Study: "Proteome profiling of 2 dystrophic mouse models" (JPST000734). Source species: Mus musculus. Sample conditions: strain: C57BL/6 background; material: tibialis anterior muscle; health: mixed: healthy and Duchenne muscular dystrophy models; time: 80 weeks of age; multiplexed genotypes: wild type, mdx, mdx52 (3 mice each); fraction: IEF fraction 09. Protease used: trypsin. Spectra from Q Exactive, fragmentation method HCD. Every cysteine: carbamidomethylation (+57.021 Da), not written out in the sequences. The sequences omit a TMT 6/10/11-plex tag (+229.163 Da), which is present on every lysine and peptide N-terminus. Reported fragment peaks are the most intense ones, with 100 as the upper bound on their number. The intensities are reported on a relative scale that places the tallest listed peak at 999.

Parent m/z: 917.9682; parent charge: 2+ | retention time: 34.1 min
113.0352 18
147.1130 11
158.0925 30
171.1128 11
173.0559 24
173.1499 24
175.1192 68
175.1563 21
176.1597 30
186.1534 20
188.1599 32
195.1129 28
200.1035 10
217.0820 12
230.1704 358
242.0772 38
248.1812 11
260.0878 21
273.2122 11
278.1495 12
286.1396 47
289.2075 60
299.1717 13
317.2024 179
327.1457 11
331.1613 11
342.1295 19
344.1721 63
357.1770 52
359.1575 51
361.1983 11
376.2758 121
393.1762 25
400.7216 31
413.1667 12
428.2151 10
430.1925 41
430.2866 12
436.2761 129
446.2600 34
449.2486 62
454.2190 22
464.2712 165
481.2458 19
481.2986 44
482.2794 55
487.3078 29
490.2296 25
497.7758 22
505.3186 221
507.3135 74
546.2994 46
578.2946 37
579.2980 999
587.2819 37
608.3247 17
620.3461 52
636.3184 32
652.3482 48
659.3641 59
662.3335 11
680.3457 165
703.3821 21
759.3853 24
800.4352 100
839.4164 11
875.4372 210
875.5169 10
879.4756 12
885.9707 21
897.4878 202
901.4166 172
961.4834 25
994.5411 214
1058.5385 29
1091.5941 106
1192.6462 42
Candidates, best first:
1. SFDTPPPPM(ox)DEK | 0.99
Modifications: oxidation on M9
Molecular formula: C76[13C]8H129N15[15N]2O26S
Calculated mass: 1833.9224 Da
Mass error: -0.3 ppm
Matched intensity: 69%
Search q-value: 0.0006
Protein match: Phosphoglycerate mutase 2 (Pgam2, O70250)
Organism: Mus musculus
Observed mass: 1833.922 Da
Order not shown by the fragments: P7-M9
Labelled peaks:
195.1129 int(PP)
217.0820 int(DT)
230.1704 cleaved tag
289.2075 a1
317.2024 b1
376.2758 y1
436.2761 a2
446.2600 b2-H2O
449.2486 y6-CH4SO++
464.2712 b2
481.2458 y6++
487.3078 y2-H2O
505.3186 y2
546.2994 y8-CH4SO++
578.2946 y8++
579.2980 b3
620.3461 y3
652.3482 a4
662.3335 b4-H2O
680.3457 b4
703.3821 y4-CH4SO
759.3853 b5-H2O
800.4352 y5-CH4SO
885.9707 prec-CH4SO++
897.4878 y6-CH4SO
961.4834 y6
994.5411 y7-CH4SO
1058.5385 y7
1091.5941 y8-CH4SO
1192.6462 y9-CH4SO